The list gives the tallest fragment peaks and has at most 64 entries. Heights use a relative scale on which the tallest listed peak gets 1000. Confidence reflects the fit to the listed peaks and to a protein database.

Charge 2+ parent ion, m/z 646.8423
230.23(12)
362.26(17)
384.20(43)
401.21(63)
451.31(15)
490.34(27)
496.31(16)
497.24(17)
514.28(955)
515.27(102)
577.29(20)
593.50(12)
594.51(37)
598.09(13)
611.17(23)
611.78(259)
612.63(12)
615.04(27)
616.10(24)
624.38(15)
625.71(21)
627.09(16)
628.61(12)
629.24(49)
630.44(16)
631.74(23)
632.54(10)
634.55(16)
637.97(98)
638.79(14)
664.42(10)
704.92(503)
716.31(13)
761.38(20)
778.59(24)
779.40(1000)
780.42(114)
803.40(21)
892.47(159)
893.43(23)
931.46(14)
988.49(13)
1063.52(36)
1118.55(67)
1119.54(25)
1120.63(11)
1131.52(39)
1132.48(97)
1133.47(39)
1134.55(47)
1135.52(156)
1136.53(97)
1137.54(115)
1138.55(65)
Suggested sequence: [+304.2071]-GQSSDLPER (prob. 0.99)
PTMs: a TMTpro tag on the N-terminus; Calculated mass: 1291.6693 Da; Error: +0.6 ppm; Bonds covered: 5 of 8; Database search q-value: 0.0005; From protein: Actin-related protein 8 (ACTR8, Q9H981); Protein positions: 457-465; Protein's organism: Homo sapiens; Precursor neutral mass: 1291.670 Da
Ions assigned:
m/z 384.20: y3-NH3+
m/z 401.21: y3+
m/z 490.34: b2+
m/z 514.28: y4+
m/z 515.27: y4+ 13C
m/z 611.17: y5-H2O+
m/z 629.24: y5+
m/z 637.97: precursor-H2O++
m/z 779.40: b5+
m/z 780.42: b5+ 13C
m/z 803.40: y7+
m/z 892.47: b6+
m/z 893.43: b6+ 13C
m/z 1118.55: b8+
m/z 1119.54: b8+ 13C

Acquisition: The sample material stems from Homo sapiens. Recorded for this sample: strain: HEK293; material: streptavidin pulldown of cell lysate; extract: biotinylated proteins (BASU proximity labelling, streptavidin enrichment); mixed conditions: ZIKV sfRNA-BoxB or control RNA motif, Zika virus or mock infection. The enzyme used for digestion was trypsin. The mass spectrometer used was Q Exactive HF, with CID as the fragmentation method. Fragments were measured at unit resolution, so match them within 0.5 m/z.